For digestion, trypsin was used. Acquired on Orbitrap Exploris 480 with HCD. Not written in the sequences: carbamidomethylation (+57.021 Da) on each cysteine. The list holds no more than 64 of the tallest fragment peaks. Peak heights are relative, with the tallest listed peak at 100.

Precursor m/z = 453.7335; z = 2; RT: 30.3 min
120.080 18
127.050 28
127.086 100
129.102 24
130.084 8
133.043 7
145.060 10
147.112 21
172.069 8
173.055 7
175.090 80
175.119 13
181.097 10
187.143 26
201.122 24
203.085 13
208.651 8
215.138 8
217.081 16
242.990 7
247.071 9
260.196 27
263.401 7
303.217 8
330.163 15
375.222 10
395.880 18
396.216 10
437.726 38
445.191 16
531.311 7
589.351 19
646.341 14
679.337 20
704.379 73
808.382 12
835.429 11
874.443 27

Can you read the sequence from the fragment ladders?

The precursor ion at m/z 453.7335 carries charge 2+, so its neutral mass is 905.452 Da.

The y ladder begins at 19.018 (water plus a proton) and is read from the C-terminus:
y1 147.112: +128.094 = K
y2 260.196: +113.084 = L/I
y3 375.222: +115.026 = D
y5 589.351: +214.129 = perhaps L/I + T (order unknown)
y6 704.379: +115.028 = D
y7 835.429: +131.050 = M
Subtract the last y ion from the whole peptide (MH+): 71.03 = A

Reading, N- to C-terminus: AMD{214.129}DLK (unresolved stretches are given as masses). L stands for leucine or isoleucine, which have the same mass.

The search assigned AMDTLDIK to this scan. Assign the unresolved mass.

TL weighs 214.132, for the gap of 214.129.
Total: 905.453 Da calculated, 905.452 Da from the precursor.

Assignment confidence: near certain
Peak labels: 147.112 is y1, 260.196 is y2, 375.222 is y3, 589.351 is y5, 704.379 is y6, 835.429 is y7, 203.085 is b2, 129.102 is y1-H2O, 130.084 is y1-NH3, 175.090 is a2, 330.163 is int. DTL, 445.191 is int. DTLD